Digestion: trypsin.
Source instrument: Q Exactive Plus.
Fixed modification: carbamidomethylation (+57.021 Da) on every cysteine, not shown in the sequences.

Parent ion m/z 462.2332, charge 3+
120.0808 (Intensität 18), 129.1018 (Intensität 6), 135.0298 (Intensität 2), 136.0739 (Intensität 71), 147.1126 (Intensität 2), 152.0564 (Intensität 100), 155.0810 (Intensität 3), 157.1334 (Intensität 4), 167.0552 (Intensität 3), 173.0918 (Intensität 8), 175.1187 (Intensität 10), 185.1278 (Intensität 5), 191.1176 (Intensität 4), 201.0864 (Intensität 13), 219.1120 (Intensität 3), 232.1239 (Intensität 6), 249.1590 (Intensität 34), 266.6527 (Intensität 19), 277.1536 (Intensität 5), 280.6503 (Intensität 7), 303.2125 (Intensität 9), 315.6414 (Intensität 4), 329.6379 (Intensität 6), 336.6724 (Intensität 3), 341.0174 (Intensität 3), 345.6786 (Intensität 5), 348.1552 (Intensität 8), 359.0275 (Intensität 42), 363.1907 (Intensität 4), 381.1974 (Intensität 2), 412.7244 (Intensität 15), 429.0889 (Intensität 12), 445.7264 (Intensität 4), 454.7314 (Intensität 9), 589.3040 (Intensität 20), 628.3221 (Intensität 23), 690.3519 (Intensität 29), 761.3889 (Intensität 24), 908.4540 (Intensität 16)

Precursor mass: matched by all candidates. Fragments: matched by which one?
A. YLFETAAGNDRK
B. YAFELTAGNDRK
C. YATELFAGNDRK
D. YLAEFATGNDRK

Selected: D, YLAEFATGNDRK. Matched b and y ions: 4 for A, 5 for B, 3 for C and 10 for D.

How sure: firm
Matched peaks: {"y1": 147.1126, "y2": 303.2125, "y5": 589.3040, "y6": 690.3519, "y6++": 345.6786, "y7": 761.3889, "y7++": 381.1974, "y8": 908.4540, "y8++": 454.7314, "b2": 277.1536, "y1-H2O": 129.1018, "y6-H2O++": 336.6724, "y8-H2O++": 445.7264, "a2": 249.1590, "internal AT-H2O": 155.0810, "internal LA-CO": 157.1334, "internal AT": 173.0918, "internal LA": 185.1278, "internal FA-CO": 191.1176, "internal AE": 201.0864, "internal FA": 219.1120, "internal AEF": 348.1552, "immonium F": 120.0808, "immonium Y": 136.0739}